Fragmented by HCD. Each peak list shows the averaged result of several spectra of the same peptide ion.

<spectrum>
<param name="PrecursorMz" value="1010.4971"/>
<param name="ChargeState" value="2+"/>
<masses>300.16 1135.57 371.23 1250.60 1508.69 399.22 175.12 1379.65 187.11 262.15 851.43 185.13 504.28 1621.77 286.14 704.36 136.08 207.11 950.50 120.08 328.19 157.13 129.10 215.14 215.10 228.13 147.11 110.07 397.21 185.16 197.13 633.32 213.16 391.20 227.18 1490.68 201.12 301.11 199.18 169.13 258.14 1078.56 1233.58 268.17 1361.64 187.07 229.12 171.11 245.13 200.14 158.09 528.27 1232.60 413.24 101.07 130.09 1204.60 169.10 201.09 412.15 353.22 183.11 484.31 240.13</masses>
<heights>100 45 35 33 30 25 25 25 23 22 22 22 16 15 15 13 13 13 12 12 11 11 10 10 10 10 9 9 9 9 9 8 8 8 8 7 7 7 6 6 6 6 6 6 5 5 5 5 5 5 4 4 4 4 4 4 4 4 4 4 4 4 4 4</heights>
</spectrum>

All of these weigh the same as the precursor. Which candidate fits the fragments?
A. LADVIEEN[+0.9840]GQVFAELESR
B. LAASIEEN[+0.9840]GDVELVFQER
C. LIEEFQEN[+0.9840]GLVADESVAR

A: LADVIEEN[+0.9840]GQVFAELESR. Ion matches (b and y): 17 for A, 2 for B and 2 for C.

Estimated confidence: 99%
Fragment assignments: 101.07 = imm. Q; 120.08 = imm. F; 157.13 = a2; 158.09 = y1-NH3; 175.12 = y1; 185.13 = b2; 185.16 = internal VI-CO; 187.07 = internal AD; 187.11 = internal DV-CO; 200.14 = internal QV-CO; 201.09 = internal AE; 213.16 = internal VI; 215.10 = internal DV; 228.13 = internal QV; 245.13 = y2-NH3; 262.15 = y2; 286.14 = internal ADV; 300.16 = b3; 301.11 = internal N[+0.9840]GQ; 328.19 = internal DVI; 371.23 = a4; 391.20 = y3; 399.22 = b4; 504.28 = y4; 633.32 = y5; 704.36 = y6; 851.43 = y7; 950.50 = y8; 1078.56 = y9; 1135.57 = y10; 1232.60 = y11-H2O; 1233.58 = y11-NH3; 1250.60 = y11; 1361.64 = y12-H2O; 1379.65 = y12; 1490.68 = y13-H2O; 1508.69 = y13; 1621.77 = y14